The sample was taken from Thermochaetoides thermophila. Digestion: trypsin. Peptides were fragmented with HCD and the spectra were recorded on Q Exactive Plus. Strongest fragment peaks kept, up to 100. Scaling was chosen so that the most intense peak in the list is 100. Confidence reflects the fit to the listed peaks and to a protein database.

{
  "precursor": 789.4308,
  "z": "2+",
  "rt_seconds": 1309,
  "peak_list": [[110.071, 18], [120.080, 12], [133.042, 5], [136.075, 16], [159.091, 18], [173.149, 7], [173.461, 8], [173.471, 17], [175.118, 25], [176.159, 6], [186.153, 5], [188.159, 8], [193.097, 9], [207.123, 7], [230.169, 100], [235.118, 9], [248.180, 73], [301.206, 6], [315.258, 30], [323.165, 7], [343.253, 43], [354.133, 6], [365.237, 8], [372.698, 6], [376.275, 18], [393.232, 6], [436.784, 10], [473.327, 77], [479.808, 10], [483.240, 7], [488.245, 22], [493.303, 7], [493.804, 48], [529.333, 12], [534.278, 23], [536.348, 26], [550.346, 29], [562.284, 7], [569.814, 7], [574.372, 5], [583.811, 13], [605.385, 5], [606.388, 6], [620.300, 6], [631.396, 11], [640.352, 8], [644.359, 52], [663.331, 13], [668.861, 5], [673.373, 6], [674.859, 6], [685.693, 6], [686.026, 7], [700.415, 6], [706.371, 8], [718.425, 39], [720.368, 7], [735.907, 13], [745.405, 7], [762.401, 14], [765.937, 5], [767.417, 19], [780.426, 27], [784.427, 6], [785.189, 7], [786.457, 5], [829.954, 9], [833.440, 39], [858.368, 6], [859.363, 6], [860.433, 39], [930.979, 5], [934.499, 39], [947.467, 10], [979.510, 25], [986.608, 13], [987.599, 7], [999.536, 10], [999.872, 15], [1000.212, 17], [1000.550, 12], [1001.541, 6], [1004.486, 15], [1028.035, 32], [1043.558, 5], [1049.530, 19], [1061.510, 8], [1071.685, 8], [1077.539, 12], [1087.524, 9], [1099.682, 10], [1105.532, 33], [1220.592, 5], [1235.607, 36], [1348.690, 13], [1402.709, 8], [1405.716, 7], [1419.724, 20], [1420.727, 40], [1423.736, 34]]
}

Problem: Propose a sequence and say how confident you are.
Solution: [TMT6plex]-IWDTDSGTPK[TMT6plex] [0.99]

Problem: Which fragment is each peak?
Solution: 376.275 = y(1), 473.327 = y(2), 574.372 = y(3), 631.396 = y(4), 718.425 = y(5), 934.499 = y(7), 1049.530 = y(8), 1235.607 = y(9), 343.253 = b(1), 529.333 = b(2), 644.359 = b(3), 745.405 = b(4), 860.433 = b(5), 947.467 = b(6), 1004.486 = b(7), 1105.532 = b(8), 700.415 = y(5)-18, 1087.524 = b(8)-18, 315.258 = a(1), 1077.539 = a(8), 780.426 = prec-18(2+), 159.091 = imm W, 230.169 = intact tag

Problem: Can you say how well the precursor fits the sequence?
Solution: From the calculated m/z, 789.4324, an error of -2.0 ppm follows.